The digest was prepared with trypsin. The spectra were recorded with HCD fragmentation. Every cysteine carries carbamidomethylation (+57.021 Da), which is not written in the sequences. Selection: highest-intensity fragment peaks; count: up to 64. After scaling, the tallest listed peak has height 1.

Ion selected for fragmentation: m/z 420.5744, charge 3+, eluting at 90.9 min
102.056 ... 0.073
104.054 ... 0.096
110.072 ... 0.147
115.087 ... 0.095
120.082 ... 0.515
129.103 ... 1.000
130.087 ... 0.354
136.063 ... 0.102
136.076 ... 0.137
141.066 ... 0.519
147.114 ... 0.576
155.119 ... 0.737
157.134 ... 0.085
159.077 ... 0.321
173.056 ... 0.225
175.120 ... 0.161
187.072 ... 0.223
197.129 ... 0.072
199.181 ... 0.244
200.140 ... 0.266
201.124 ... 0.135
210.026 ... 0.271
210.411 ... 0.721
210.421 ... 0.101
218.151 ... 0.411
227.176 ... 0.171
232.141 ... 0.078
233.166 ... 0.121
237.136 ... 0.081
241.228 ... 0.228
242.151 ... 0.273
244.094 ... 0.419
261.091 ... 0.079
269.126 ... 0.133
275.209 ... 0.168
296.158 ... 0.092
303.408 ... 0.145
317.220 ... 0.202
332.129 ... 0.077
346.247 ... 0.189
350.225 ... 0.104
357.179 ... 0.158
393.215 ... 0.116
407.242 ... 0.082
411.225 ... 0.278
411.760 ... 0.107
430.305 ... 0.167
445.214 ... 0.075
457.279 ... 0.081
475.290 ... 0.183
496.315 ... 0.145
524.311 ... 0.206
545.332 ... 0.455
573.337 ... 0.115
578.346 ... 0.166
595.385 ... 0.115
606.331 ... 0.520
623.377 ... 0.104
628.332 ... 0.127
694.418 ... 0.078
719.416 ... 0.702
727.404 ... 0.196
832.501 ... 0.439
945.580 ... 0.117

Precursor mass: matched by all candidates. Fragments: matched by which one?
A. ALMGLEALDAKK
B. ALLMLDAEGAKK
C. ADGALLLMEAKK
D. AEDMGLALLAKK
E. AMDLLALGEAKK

Select C (ADGALLLMEAKK).

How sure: 0.99
Labelled peaks: 147.114 -> y1 +K, 275.209 -> y2 +K, 346.247 -> y3 +A, 475.290 -> y4 +E, 606.331 -> y5 +M, 719.416 -> y6 +L, 832.501 -> y7 +L, 945.580 -> y8 +L, 187.072 -> b2 +AD, 244.094 -> b3 +G, 129.103 -> y1-H2O, 130.087 -> y1-NH3, 457.279 -> y4-H2O, 159.077 -> a2, 242.151 -> int(GAL), 332.129 -> int(MEA), 357.179 -> int(DGAL), 445.214 -> int(LMEA), 102.056 -> immonium E, 104.054 -> immonium M